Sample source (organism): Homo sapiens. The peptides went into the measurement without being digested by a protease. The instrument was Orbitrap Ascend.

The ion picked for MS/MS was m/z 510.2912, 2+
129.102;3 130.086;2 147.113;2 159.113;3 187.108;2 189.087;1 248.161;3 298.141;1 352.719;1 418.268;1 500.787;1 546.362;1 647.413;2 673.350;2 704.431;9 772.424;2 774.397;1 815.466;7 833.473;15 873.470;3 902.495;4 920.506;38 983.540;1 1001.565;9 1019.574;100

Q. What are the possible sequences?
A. VSEGTKAVTK
Match confidence: almost certain
Other possibilities: -

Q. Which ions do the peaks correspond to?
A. p = 1019.574 | y9 = 920.506 | y8 = 833.473 | y7 = 704.431 | y8-H2O = 815.466 | y9-H2O = 902.495 | y1-H2O = 129.102 | b9 = 873.470 | a2 = 159.113 | y2 = 248.161 | y1 = 147.113 | b8 = 772.424 | y1-NH3 = 130.086 | b2 = 187.108 | b7 = 673.350 | y6 = 647.413 | y7++ = 352.719 | y5 = 546.362 | b3-H2O = 298.141 | y4 = 418.268

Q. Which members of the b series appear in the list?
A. b2, b7, b8 and b9.

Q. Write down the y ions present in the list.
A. y1, y2, y4, y5, y6, y7, y8 and y9.

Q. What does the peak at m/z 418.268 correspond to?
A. m/z 418.268 corresponds to y4, i.e. the last 4 residues (AVTK), charge 1+.